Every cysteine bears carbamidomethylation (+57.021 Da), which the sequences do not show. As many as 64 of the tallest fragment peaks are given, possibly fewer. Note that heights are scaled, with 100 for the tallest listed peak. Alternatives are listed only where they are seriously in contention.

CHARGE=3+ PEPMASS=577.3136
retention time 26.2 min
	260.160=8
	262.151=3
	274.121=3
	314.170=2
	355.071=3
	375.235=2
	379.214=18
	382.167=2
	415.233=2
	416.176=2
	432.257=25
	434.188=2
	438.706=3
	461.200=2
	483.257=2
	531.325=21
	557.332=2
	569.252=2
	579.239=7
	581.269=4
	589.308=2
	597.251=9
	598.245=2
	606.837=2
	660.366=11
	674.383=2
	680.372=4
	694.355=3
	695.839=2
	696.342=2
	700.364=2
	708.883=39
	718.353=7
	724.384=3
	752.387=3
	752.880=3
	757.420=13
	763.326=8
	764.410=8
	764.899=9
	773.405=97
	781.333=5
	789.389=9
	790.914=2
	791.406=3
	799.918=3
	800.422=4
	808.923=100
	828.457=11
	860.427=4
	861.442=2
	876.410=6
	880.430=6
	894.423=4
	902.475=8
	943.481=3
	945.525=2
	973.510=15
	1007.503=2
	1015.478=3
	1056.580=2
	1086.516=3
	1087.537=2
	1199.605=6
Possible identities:
  IAEGFRLDAPEVGISR, 99%
Modified residues: none
Elemental formula: C76H124N22O24
Theoretical neutral mass: 1728.9159 Da
Precursor mass error: +1.8 ppm
Matched intensity: 71%
Bond coverage: 13 of 15
Source protein: Pyruvate carboxylase (pyc, Q1D5L2)
Organism: Myxococcus xanthus
Neutral mass: 1728.919 Da
Order not shown by the fragments: R6-L7, S15-R16
Fragment annotation: 262.151 is y2+ +SR | 375.235 is y3+ +I | 432.257 is y4+ +G | 531.325 is y5+ +V | 660.366 is y6+ +E | 757.420 is y7+ +P | 379.214 is y7++ | 828.457 is y8+ +A | 943.481 is y9+ +D | 606.837 is y11++ +RL | 680.372 is y12++ +F | 708.883 is y13++ +G | 773.405 is y14++ +E | 808.923 is y15++ +A | 314.170 is b3+ +IAE | 902.475 is b8+ | 973.510 is b9+ +A | 1199.605 is b11+ +PE | 415.233 is y4-NH3+ | 700.364 is y13-NH3++ | 799.918 is y15-H2O++ | 800.422 is y15-H2O++ iso1

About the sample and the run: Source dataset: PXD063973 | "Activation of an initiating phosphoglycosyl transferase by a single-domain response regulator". The specimen is from Myxococcus xanthus DK 1622. The sample: strain: DK1622 background; material: cells. The proteins were cleaved with trypsin. Recorded with HCD fragmentation (instrument: Orbitrap Exploris 480).